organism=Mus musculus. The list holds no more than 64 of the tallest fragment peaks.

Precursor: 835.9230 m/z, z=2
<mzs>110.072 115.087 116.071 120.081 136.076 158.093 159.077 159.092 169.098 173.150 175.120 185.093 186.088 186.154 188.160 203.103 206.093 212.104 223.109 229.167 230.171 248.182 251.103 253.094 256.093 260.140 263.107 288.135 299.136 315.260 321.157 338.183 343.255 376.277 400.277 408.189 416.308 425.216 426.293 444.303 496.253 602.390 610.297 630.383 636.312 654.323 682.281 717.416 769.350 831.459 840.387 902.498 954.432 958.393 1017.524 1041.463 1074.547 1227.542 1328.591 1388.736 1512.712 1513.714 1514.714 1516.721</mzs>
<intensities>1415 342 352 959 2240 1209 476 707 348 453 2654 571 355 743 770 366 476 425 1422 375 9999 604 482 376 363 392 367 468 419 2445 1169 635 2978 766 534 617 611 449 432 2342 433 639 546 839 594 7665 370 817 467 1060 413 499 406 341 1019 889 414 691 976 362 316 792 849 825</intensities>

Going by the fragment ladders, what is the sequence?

Precursor m/z = 835.9230, charge = 2+, neutral mass = 1669.831 Da.

From a start of water plus a proton (19.018), the y ions read from the C-terminal end:
y1 175.120: +156.102 = R
y2 338.183: +163.063 = Y
y3 425.216: +87.033 = S
y4 496.253: +71.037 = A
y6 654.323: +158.070 = possibly A + S, or G + T (order not shown)
y7 769.350: +115.027 = a mass that would fit D
y8 840.387: +71.037 = A
y9 954.432: +114.045 = N
y10 1041.463: +87.031 = S
y11 1227.542: +186.079 = W
y12 1328.591: +101.049 = T
Going from the last y ion to the whole peptide (MH+): 342.25 = L/I with the terminal +229.16

b ions: N-terminus first, starting mass one proton (1.007):
b1 343.255: +342.248 = L/I with the terminal +229.16
b2 444.303: +101.048 = T
b3 630.383: +186.080 = W
b4 717.416: +87.033 = S
b5 831.459: +114.043 = N
b6 902.498: +71.039 = A
b7 1017.524: +115.026 = a mass that would fit D
b8 1074.547: +57.023 = G

From b 1074.547, y 496.253 and the neutral mass: 101.05 = T

These singly charged ions give only part of the sequence: [+229.1629]-LTWSNA[115.026]GTASYR. Leu and Ile weigh the same, so both are written L.

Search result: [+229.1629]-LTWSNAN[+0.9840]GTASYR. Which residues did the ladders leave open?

N[+0.9840] accounts for the 115.026 gap (calc. 115.027).
Peptide mass: 1669.826 Da (calculated).

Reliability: confident
Peak identities: 175.120 (y1), 338.183 (y2), 425.216 (y3), 496.253 (y4), 654.323 (y6), 769.350 (y7), 840.387 (y8), 954.432 (y9), 1041.463 (y10), 1227.542 (y11), 1328.591 (y12), 343.255 (b1), 444.303 (b2), 630.383 (b3), 717.416 (b4), 831.459 (b5), 902.498 (b6), 1017.524 (b7), 1074.547 (b8), 158.093 (y1-NH3), 321.157 (y2-NH3), 408.189 (y3-NH3), 636.312 (y6-H2O), 426.293 (b2-H2O), 315.260 (a1), 416.308 (a2), 602.390 (a3), 159.077 (int. GT), 186.088 (int. NA), 223.109 (int. SY-CO), 251.103 (int. SY), 260.140 (int. TW-CO), 288.135 (int. TW), 136.076 (Y immonium), 159.092 (W immonium), 230.171 (intact tag)